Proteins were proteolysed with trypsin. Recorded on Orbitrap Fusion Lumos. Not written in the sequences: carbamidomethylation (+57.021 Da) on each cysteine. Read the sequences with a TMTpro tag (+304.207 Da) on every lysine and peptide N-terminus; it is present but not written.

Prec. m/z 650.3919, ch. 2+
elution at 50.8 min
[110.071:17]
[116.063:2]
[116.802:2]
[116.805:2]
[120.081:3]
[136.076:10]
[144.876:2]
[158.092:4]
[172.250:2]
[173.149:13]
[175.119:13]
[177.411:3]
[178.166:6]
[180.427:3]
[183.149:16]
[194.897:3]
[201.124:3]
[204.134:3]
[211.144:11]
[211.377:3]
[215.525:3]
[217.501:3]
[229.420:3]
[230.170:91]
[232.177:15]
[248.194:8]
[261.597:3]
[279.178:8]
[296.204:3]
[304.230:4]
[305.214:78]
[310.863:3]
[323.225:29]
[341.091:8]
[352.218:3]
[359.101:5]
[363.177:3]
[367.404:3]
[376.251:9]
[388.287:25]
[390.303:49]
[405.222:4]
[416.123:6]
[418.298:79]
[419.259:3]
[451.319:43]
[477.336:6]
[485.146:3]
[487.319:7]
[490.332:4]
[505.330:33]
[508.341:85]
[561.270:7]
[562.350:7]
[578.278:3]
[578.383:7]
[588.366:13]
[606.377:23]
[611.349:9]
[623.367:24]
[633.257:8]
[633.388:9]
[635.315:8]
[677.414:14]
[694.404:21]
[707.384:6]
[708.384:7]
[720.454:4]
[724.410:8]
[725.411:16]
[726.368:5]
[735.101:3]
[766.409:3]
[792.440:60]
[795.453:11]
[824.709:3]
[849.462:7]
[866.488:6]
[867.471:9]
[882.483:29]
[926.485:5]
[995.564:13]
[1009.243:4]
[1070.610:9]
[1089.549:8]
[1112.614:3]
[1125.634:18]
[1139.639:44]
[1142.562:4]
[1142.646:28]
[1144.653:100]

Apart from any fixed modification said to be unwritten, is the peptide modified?
No modifications to list.

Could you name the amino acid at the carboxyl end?
K, that is, lysine.

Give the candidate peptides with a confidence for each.
LSTADGK [0.99]

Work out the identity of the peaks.
cleaved tag 305.214
a1 390.303
b1 418.298
y1 451.319
a2 477.336
b2-18 487.319
y2-18 490.332
b2 505.330
y2 508.341
a3 578.383
b3-18 588.366
b3 606.377
y3 623.367
b4 677.414
y4 694.404
b5 792.440
y5 795.453
b6 849.462
y6 882.483

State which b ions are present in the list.
b1, b2, b3, b4, b5 and b6.

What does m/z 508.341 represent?
That's y2 at m/z 508.341, in other words the last 2 residues (GK), charge 1+.

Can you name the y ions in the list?
y1, y2, y3, y4, y5 and y6.